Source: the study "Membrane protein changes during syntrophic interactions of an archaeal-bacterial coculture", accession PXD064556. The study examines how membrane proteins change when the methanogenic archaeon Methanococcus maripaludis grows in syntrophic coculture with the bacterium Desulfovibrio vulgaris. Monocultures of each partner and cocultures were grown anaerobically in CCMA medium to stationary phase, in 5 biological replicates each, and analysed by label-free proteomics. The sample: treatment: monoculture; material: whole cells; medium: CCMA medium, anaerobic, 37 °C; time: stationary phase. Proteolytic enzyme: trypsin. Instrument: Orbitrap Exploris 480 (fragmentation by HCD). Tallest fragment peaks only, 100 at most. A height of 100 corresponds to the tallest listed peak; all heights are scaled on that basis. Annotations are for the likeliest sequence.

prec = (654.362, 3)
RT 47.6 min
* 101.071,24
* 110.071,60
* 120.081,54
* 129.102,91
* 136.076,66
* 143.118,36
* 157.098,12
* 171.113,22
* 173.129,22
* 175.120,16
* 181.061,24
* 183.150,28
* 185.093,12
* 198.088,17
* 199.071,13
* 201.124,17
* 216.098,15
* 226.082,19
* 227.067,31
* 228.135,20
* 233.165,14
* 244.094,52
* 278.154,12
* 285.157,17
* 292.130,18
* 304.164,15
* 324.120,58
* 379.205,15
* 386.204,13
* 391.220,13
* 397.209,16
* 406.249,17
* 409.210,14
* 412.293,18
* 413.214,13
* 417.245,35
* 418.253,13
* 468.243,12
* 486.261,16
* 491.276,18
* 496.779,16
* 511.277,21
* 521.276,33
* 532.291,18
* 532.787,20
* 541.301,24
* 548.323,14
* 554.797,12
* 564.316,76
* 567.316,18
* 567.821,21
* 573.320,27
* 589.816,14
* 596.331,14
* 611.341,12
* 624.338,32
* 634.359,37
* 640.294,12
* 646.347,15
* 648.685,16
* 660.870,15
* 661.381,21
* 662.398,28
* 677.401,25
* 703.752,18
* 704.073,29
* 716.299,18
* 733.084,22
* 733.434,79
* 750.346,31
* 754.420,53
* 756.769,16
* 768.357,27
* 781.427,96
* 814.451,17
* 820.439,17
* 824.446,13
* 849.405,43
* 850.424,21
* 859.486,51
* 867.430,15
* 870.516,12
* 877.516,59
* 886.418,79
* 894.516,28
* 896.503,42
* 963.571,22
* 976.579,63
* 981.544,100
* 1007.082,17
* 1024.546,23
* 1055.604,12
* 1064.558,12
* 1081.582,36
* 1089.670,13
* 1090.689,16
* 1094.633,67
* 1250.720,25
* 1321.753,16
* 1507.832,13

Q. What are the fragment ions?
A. 278.15 = y2; 406.25 = y3; 521.28 = y4; 634.36 = y5; 781.43 = y6; 391.22 = y6++; 894.52 = y7; 981.54 = y8; 491.28 = y8++; 1094.63 = y9; 1250.72 = y11; 1321.75 = y12; 661.38 = y12++; 1507.83 = y14; 754.42 = y14++; 859.49 = y16++; 244.09 = b2; 640.29 = b6; 768.36 = b8; 867.43 = b9; 129.10 = y1-H2O; 226.08 = b2-H2O; 227.07 = b2-NH3; 324.12 = b3-NH3; 750.35 = b8-H2O; 849.41 = b9-H2O; 101.07 = a1; 216.10 = a2; 648.69 = p-NH3+++; 228.14 = int(AGV); 397.21 = int(PLGE); 468.24 = int(PLGEA); 120.08 = immonium F

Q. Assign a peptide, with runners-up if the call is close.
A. QDPLGEAGVISIFIDKMK, strong

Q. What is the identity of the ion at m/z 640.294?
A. m/z: 640.294 | Ion: b6 | Description: the first 6 residues (QDPLGE), charge 1+

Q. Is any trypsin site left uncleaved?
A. 1 found, after K16.

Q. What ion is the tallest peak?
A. The identity of the m/z 981.544 peak is y8: the last 8 residues (SIFIDKMK), charge 1+.

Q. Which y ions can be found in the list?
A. y2, y3, y4, y5, y6, y7, y8, y9, y11, y12, y14 and y16.